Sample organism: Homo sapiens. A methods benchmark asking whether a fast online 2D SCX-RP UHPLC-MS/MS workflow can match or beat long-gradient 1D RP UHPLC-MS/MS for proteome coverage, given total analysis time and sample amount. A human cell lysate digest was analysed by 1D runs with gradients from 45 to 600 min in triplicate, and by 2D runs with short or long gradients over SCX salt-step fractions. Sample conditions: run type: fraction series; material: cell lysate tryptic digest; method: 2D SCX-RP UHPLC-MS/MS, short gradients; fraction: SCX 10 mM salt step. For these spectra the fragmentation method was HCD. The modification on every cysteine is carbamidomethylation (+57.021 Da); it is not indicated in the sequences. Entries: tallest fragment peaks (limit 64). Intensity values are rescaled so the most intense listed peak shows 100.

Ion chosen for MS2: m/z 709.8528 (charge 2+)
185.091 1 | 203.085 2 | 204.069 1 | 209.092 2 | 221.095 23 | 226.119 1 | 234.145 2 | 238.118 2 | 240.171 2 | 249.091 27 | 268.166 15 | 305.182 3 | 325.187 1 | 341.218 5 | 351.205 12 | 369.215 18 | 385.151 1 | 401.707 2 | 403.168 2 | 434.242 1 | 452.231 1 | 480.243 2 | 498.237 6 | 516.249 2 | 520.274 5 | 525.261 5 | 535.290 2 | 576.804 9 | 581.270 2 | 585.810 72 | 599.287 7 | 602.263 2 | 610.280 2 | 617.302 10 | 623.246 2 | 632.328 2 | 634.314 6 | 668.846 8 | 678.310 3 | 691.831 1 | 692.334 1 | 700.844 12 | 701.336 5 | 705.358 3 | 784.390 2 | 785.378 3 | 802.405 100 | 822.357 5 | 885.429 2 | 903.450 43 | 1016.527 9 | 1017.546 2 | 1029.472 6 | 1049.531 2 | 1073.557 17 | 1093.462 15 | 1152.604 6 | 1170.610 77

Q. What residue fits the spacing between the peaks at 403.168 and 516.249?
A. The separation is 113.081, consistent with leucine or isoleucine (L/I) at residue mass 113.084.

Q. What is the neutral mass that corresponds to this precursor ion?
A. Evaluating 2 × (m/z − 1.00728) gives 1417.691 Da.

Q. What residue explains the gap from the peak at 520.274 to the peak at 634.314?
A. Taking the difference yields 114.040, in agreement with asparagine (N), residue mass 114.043.

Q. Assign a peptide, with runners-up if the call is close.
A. M(ox)TPGLTPANSQASK
How sure: almost certain

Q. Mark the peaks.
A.
ion	m/z
b2-CH4SO+	185.091
a2+	221.095
y2+	234.145
b2+	249.091
int. PGL	268.166
y3+	305.182
int. TPGL	369.215
b4-H2O+	385.151
y8++	401.707
b4+	403.168
y9++	452.231
b5-H2O+	498.237
b5+	516.249
y5+	520.274
y12-H2O++	576.804
y12++	585.810
b6-H2O+	599.287
b6+	617.302
y6+	634.314
precursor-H2O++	700.844
precursor-NH3++	701.336
y7+	705.358
y8-H2O+	784.390
b8+	785.378
y8+	802.405
y9+	903.450
y10+	1016.527
y11+	1073.557
y12-H2O+	1152.604
y12+	1170.610

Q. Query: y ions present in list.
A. y2, y3, y5, y6, y7, y8, y9, y10, y11 and y12.

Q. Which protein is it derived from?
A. Treacle protein (TCOF1, Q13428), residues 1207 to 1220.

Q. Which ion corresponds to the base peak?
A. mz=802.405; ion=y8+; description=the last 8 residues (PANSQASK), charge 1+

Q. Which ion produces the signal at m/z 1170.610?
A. The peak at m/z 1170.610 comes from y12+, that is, the last 12 residues (PGLTPANSQASK), charge 1+.